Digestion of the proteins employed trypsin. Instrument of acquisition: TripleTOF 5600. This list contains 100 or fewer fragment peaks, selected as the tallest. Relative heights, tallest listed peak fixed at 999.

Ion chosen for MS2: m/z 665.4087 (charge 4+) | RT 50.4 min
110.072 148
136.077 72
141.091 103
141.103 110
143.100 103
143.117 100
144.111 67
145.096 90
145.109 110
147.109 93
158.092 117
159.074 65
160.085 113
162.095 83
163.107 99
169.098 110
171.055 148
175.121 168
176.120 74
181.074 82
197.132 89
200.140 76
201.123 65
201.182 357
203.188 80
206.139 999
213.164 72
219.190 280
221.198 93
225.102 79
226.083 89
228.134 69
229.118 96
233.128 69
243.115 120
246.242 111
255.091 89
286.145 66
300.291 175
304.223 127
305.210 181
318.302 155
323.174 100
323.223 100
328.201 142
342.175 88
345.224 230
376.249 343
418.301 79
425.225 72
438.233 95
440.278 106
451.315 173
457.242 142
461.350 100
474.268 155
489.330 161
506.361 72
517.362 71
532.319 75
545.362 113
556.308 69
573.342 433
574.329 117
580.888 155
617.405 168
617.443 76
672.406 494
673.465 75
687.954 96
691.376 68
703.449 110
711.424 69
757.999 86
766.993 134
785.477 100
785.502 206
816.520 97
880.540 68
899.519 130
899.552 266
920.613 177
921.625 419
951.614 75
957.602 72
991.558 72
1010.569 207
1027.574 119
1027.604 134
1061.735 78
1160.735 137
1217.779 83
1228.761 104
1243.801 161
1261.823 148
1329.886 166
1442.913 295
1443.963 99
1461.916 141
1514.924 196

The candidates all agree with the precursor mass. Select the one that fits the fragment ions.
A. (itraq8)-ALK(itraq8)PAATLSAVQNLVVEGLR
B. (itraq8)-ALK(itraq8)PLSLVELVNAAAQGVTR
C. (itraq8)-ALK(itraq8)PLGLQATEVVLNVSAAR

(itraq8)-ALK(itraq8)PAATLSAVQNLVVEGLR, candidate A. Count the b and y ions that match: 19 for A, 4 for B and 4 for C.

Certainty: 0.99
Fragment assignments: y(1)-17 at 158.092 | y(1) at 175.121 | y(3)-17 at 328.201 | int(VQN) at 342.175 | y(3) at 345.224 | b(1) at 376.249 | y(4)-17 at 457.242 | y(4) at 474.268 | b(2) at 489.330 | b(5)^2 at 545.362 | y(5)-17 at 556.308 | y(5) at 573.342 | b(6)^2 at 580.888 | y(6) at 672.406 | b(8)^2 at 687.954 | b(10)^2 at 766.993 | y(7) at 785.477 | b(11)^2 at 816.520 | b(12)^2 at 880.540 | y(8) at 899.519 | b(3) at 921.625 | y(9)-17 at 1010.569 | y(9) at 1027.604 | b(7)-18 at 1243.801 | b(7) at 1261.823 | b(9) at 1461.916 | b(10)-18 at 1514.924